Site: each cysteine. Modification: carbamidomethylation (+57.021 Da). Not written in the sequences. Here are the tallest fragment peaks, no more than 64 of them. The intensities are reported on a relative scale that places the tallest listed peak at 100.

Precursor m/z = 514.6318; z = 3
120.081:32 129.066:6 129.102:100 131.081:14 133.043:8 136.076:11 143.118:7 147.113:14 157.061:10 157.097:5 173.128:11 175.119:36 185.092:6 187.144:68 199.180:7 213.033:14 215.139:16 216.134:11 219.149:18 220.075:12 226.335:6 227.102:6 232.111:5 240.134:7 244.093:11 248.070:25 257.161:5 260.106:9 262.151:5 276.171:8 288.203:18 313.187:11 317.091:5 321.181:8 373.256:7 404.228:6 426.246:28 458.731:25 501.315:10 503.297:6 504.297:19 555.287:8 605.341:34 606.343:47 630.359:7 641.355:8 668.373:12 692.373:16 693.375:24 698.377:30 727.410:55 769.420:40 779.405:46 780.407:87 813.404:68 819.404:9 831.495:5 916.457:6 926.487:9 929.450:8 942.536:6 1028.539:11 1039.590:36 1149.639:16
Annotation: 120.081 immonium F; 175.119 y1; 219.149 a2; 501.315 y4; 503.297 b4; 630.359 y5; 727.410 y6; 942.536 y8; 1039.590 y9; 1149.639 y10-H2O
Call: VFKQPSKPEIVNR
Estimated confidence: 99%
PTMs: none | Error: +0.7 ppm | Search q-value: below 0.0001 | Taxon: Rattus norvegicus | Observed mass: 1540.874 Da

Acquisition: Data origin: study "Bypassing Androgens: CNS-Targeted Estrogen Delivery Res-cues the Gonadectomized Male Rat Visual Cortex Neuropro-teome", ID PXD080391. The sample derives from Rattus norvegicus. The sample: strain: Brown Norway; material: visual cortex; treatment: orchiectomy. The protease used was trypsin. Spectra were acquired on Orbitrap Exploris 480.